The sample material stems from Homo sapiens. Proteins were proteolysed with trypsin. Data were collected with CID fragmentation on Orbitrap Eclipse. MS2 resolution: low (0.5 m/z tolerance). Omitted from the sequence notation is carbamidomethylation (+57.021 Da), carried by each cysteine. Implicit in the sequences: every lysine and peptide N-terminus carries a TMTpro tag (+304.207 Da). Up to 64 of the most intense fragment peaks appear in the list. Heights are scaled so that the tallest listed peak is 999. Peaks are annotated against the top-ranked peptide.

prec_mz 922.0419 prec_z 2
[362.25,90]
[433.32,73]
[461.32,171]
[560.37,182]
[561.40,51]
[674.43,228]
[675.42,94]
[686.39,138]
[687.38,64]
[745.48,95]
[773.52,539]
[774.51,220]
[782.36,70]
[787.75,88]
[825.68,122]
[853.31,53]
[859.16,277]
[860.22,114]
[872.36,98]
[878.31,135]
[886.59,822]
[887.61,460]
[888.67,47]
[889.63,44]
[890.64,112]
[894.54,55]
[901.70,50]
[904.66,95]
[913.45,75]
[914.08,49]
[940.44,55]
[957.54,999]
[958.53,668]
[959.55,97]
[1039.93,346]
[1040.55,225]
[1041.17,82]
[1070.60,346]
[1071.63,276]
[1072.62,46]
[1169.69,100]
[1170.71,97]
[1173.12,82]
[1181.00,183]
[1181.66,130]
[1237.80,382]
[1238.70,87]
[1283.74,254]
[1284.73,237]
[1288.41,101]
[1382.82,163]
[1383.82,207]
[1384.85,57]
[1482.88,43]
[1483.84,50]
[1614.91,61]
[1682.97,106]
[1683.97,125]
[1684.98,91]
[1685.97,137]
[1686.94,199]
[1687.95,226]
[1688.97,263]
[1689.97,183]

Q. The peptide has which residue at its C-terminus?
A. The residue is arginine (R).

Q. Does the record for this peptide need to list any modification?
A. No, none.

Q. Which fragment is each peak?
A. y10 (957.54) | y11 +L (1070.60) | y12 +V (1169.69) | y13 +N (1283.74) | y14 +V (1382.82) | b1 +G (362.25) | b2 +V (461.32) | b3 +V (560.37) | b4 +N (674.43) | b5 +V (773.52) | b6 +L (886.59) | b8 +PG (1040.55) | b12 (1384.85) | b13 +V (1483.84) | y10-NH3 (940.44) | a2 (433.32) | a5 (745.48) | b3 isotope (561.40) | b4 isotope (675.42) | b5 isotope (774.51) | b6 isotope (887.61) | y10 isotope (958.53) | y11 isotope (1071.63) | y13 isotope (1284.73)

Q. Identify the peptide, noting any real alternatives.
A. GVVNVLPGSGSLVGQR - 0.99